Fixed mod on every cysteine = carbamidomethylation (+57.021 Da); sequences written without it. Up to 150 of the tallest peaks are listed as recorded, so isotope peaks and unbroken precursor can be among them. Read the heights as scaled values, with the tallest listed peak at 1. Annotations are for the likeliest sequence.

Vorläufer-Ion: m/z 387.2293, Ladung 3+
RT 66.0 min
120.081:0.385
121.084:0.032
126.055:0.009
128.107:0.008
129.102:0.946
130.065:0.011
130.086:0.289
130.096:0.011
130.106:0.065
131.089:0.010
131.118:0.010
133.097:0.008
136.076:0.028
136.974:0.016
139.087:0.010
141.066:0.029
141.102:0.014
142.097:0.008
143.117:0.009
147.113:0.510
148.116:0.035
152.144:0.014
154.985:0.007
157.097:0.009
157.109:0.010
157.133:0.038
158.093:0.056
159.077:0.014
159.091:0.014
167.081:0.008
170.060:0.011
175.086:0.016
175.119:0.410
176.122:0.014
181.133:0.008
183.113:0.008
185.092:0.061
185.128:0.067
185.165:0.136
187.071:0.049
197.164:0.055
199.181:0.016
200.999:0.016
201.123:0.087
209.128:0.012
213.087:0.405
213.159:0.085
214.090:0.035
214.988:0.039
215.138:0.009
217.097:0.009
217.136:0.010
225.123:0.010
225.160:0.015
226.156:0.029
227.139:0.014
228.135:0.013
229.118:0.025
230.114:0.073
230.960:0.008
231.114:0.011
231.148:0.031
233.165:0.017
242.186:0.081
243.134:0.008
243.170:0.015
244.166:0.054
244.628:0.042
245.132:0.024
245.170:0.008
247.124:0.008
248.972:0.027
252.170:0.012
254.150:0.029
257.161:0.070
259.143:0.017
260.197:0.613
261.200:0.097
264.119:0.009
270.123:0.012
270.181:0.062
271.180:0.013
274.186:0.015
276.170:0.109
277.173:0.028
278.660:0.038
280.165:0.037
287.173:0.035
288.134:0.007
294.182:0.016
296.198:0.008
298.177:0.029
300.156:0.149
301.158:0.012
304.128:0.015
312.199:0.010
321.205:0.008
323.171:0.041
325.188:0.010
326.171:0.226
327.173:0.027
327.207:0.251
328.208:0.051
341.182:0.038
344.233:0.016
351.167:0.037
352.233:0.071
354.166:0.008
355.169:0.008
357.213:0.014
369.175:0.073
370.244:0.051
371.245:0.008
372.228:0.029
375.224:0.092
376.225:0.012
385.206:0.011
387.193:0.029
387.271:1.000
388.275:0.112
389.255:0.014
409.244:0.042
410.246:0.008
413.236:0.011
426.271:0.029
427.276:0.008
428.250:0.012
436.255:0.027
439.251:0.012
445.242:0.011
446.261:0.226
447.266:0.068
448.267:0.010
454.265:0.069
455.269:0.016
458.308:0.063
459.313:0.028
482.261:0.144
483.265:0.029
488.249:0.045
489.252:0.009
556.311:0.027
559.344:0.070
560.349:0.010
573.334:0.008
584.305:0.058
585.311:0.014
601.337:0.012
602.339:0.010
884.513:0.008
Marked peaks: 147.11 y1, 260.20 y2, 375.22 y3, 446.26 y4, 559.34 y5, 884.51 y8, 276.17 b2, 488.25 b4, 244.63 b4^2, 601.34 b5, 129.10 y1-18, 130.09 y1-17, 242.19 y2-18, 243.17 y2-17, 357.21 y3-18, 428.25 y4-18, 259.14 b2-17, 584.31 b5-17, 300.16 internal LAD, 326.17 internal PDL, 341.18 internal KPD, 413.24 internal DLLA, 439.25 internal PDLL, 454.27 internal KPDL, 120.08 imm. F, 121.08 imm. F 13C, 131.09 y1-17 13C, 148.12 y1 13C, 245.13 b4^2 13C, 261.20 y2 13C, 277.17 b2 13C, 301.16 internal LAD 13C, 327.17 internal PDL 13C, 376.23 y3 13C, 447.27 y4 13C, 448.27 y4 13C2, 455.27 internal KPDL 13C, 489.25 b4 13C, 560.35 y5 13C, 585.31 b5-17 13C
Possible sequences:
- FKPDLLADLK | 99%
Chemical formula: C55H90N12O15
Precursor mass error: +1.0 ppm
Explained intensity: 47%
Bonds covered: 7 of 9
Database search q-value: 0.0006
Protein: Uncharacterized protein (TDE_1941, Q73LC4)
Position in protein: 184-193

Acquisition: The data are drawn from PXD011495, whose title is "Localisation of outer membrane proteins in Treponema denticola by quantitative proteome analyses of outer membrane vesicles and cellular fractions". In terms of species, the sample is from Treponema denticola ATCC 35405. Sample details: strain: ATCC 35405. The digesting enzyme was trypsin. MS instrument: Q Exactive.